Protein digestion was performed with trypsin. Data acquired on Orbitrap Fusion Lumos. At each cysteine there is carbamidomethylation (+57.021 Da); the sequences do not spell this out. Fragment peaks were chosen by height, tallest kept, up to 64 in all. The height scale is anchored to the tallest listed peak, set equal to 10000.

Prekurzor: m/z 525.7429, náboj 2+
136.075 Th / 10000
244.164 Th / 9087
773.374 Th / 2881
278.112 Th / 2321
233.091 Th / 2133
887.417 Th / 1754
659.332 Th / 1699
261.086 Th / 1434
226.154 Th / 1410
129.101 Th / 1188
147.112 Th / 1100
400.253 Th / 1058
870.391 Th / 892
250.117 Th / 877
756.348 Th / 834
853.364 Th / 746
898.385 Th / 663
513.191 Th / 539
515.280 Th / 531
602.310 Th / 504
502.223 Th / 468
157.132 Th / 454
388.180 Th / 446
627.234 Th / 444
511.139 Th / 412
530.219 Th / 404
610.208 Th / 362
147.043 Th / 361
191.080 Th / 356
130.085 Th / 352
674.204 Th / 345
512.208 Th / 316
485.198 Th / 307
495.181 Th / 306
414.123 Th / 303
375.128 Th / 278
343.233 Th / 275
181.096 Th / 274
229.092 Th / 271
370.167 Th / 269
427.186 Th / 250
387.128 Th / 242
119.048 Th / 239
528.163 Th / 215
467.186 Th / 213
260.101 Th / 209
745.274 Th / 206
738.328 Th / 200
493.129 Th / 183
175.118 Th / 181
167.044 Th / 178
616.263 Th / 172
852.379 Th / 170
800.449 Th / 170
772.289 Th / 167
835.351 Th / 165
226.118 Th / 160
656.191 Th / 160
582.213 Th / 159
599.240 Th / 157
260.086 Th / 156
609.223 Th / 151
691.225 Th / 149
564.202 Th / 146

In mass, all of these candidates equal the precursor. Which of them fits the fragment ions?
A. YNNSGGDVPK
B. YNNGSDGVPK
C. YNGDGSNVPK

The answer is B.

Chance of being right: 99%
Ion assignments: [(129.101, "y1-18"), (130.085, "y1-17"), (136.075, "Imm-Y"), (147.112, "y1"), (226.154, "y2-18"), (229.092, "int. NN"), (244.164, "y2"), (250.117, "a2"), (260.086, "int. GSD"), (260.101, "b2-18"), (261.086, "b2-17"), (278.112, "b2"), (343.233, "y3"), (375.128, "b3-17"), (400.253, "y4"), (515.280, "y5"), (602.310, "y6"), (659.332, "y7"), (691.225, "b7-17"), (756.348, "y8-17"), (773.374, "y8"), (870.391, "y9-17"), (887.417, "y9")]